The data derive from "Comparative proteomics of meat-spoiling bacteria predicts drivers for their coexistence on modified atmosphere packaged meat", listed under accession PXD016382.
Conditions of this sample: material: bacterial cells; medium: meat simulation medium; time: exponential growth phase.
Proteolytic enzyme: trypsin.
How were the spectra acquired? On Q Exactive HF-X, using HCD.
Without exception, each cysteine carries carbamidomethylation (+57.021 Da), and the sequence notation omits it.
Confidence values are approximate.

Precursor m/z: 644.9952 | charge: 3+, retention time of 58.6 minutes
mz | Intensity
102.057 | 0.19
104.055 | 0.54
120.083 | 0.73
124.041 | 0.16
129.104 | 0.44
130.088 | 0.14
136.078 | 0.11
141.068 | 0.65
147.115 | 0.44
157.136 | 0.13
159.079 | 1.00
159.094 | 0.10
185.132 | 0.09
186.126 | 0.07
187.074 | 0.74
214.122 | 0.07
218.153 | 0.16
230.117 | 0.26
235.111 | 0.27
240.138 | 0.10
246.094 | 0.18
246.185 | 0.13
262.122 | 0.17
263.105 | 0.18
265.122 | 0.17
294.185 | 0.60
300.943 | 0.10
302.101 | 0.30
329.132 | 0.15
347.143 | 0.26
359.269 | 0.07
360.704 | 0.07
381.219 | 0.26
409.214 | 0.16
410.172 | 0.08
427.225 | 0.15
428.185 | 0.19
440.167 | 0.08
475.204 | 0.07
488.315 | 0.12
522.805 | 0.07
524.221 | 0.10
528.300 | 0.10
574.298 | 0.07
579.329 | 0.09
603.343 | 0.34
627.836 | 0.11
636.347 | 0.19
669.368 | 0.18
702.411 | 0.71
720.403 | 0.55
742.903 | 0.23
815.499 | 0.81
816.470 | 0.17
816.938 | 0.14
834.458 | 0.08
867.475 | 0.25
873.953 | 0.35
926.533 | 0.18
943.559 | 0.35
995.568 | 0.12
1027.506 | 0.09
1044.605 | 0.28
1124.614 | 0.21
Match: GEDFFNVEKFPTIDFK
Conf.: 99%
Calculated mass: 1931.9305 Da | Matched intensity: 52% | Bond coverage: 11 of 15 | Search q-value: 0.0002 | Protein match: Polyisoprenoid-binding protein (BTBSAS_160019, A0A1D2LJM3) | Position in protein: 72-87 | Protein's organism: Brochothrix thermosphacta | Neutral mass: 1931.964 Da | Order taken from the database: G1-E2, N6-V7, P11-I13
Fragment annotation:
a2	159.079
b2	187.074
immonium F	120.083
y2	294.185
y6	720.403
y1	147.115
y1-H2O	129.104
y14++	873.953
y10-H2O++	603.343
b3	302.101
DF-CO internal	235.111
y7	867.475
y12++	742.903
y9	1124.614
immonium E	102.057
DF internal	263.105
y11++	669.368
FN internal	262.122
y3	409.214
PTID internal	427.225
y1-NH3	130.088
y8	995.568
DFFN internal	524.221
NV-CO internal	186.126
y6++	360.704
PTIDF internal	574.298
NV internal	214.122
Another precursor seems to contribute: GGMTQLVDELVK/2 at m/z 645.35, with b3 246.094, y2 246.185, b4 347.143, y3 359.269, b5 475.204, y4 488.315, y6 702.411, y7 815.499, y8 943.559, y9 1044.605